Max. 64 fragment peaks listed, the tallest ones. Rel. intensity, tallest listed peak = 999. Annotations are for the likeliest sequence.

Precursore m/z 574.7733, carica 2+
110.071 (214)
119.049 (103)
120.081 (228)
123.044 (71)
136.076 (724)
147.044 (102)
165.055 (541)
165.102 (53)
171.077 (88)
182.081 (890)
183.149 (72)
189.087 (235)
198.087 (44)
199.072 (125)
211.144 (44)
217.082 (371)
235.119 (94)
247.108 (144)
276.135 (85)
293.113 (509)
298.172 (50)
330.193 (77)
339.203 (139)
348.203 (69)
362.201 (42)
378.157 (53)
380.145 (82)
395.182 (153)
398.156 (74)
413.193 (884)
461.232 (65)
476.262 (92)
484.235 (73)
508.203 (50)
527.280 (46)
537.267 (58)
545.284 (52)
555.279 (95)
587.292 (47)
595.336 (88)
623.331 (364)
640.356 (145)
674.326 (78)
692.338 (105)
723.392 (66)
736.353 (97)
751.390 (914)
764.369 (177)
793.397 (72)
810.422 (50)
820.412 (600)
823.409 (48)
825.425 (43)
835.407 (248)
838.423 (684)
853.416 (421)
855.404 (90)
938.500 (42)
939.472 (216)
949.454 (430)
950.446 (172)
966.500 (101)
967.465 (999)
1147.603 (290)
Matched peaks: 182.081 -> y1+ +Y; 398.156 -> y3+ +SE; 736.353 -> y6+ +PLQ; 276.135 -> b2+ +FQ; 413.193 -> b3+ +H; 623.331 -> b5+ +PL; 751.390 -> b6+ +Q; 838.423 -> b7+ +S; 967.465 -> b8+ +E; 484.235 -> b8++; 293.113 -> y2-H2O+; 380.145 -> y3-H2O+; 508.203 -> y4-H2O+; 855.404 -> y7-H2O+; 395.182 -> b3-H2O+; 820.412 -> b7-H2O+; 949.454 -> b8-H2O+; 950.446 -> b8-NH3+; 595.336 -> a5+; 723.392 -> a6+; 810.422 -> a7+; 939.472 -> a8+; 183.149 -> internal PL-CO; 189.087 -> internal SE-CO; 199.072 -> internal SE-H2O; 211.144 -> internal PL; 217.082 -> internal SE; 235.119 -> internal HP; 339.203 -> internal PLQ; 348.203 -> internal HPL; 476.262 -> internal QHPL; 555.279 -> internal PLQSE; 110.071 -> imm. H; 120.081 -> imm. F; 136.076 -> imm. Y
Best hit: FQHPLQSEY
Confidence: 0.99
Also possible: none
PTMs: none
Elemental formula: C53H73N13O16
Monoisotopic mass: 1147.5298 Da
Precursor mass error: +1.9 ppm
Matched intensity: 75%
Organism: Homo sapiens
Measured neutral mass: 1147.532 Da
Order not shown by the fragments: F1-Q2, P4-L5

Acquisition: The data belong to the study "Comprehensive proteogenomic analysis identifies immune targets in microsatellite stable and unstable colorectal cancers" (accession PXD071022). In terms of species, the sample is from Homo sapiens. Experimental condition: material: primary tumor tissue (colon); clinical group: colorectal adenocarcinoma; extract: HLA class I peptides (W6/32 immunoprecipitation). Digestion enzyme: none used. The instrument in this experiment was Orbitrap Ascend.